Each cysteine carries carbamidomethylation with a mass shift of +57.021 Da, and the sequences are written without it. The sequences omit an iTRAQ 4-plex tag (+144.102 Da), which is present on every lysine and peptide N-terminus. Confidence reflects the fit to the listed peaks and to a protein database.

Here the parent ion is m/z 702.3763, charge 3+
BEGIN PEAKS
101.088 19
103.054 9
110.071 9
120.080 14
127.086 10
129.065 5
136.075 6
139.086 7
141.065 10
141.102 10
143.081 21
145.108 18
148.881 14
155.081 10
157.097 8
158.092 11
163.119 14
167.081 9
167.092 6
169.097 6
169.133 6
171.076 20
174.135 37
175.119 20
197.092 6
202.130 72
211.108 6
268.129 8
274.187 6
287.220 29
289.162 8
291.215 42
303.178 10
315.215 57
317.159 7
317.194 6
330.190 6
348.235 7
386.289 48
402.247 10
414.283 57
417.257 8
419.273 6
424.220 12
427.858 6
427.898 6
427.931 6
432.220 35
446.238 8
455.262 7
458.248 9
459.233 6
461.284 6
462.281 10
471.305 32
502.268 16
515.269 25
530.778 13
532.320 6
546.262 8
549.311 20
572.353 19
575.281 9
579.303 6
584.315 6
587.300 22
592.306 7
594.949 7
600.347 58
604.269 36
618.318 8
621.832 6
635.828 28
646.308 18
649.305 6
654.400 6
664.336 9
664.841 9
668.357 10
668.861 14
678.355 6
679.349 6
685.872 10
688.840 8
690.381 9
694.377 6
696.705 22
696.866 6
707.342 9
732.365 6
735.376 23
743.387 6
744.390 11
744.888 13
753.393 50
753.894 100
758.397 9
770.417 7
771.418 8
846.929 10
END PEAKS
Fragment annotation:
y1: 291.215
y3: 462.281
y4: 549.311
y5: 678.355
y6: 735.376
y11 2+: 668.357
y12 2+: 696.866
y13 2+: 753.393
b1: 202.130
b2: 315.215
b3: 414.283
b4: 471.305
b5: 600.347
b7: 770.417
b12 2+: 685.872
y1-NH3: 274.187
y13-H2O 2+: 744.390
a1: 174.135
a2: 287.220
a3: 386.289
a5: 572.353
parent-NH3 3+: 696.705
internal AG: 129.065
internal P[Oxidation]G-CO: 143.081
internal VG: 157.097
internal P[Oxidation]G: 171.076
internal GSK: 417.257
intact tag: 145.108
y11 2+ M+1: 668.861
y13-H2O 2+ M+1: 744.888
Rank 1: GLVGEP[Oxidation]GP[Oxidation]AGSKGESGNK
Confidence: 0.75
Next best: n/a
Observed mass: 2104.107 Da

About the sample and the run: Organism of origin: Homo sapiens. Recorded for this sample: material: brain vessel tissue; groups in itraq mix: control and three intracranial aneurysm subgroups (pooled). enzyme=trypsin. Precursors were fragmented using HCD; instrument: LTQ Orbitrap.